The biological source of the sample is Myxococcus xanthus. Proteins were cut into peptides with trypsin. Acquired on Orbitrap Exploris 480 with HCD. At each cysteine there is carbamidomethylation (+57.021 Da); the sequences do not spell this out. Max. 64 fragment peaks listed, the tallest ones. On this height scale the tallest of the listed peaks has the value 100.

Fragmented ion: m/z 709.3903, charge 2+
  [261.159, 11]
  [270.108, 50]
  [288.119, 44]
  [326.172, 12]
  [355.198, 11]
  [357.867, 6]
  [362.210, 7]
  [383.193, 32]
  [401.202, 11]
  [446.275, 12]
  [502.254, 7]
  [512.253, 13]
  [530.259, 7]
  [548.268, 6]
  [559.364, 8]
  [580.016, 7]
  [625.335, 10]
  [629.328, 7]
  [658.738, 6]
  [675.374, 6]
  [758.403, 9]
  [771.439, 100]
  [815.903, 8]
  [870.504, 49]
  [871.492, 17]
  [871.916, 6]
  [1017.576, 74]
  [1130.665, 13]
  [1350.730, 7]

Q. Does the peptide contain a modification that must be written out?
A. No, there is none to report.

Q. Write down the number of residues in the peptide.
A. Peptide length = 12 residues.

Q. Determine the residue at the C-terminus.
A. The residue is lysine (K).

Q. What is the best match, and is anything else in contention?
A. DATLFVPDLWLK - 0.99

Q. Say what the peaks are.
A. 771.439 y6, 1017.576 y8, 270.108 b3-H2O, 870.504 y7, 288.119 b3, 383.193 b4-H2O, 512.253 internal-PDLW, 1130.665 y9, 326.172 internal-PDL, 446.275 y3, 401.202 b4, 261.159 internal-LF, 625.335 internal-PDLWL, 559.364 y4, 629.328 b6-H2O, 530.259 b5-H2O, 548.268 b5

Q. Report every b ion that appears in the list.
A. b3, b4 and b5.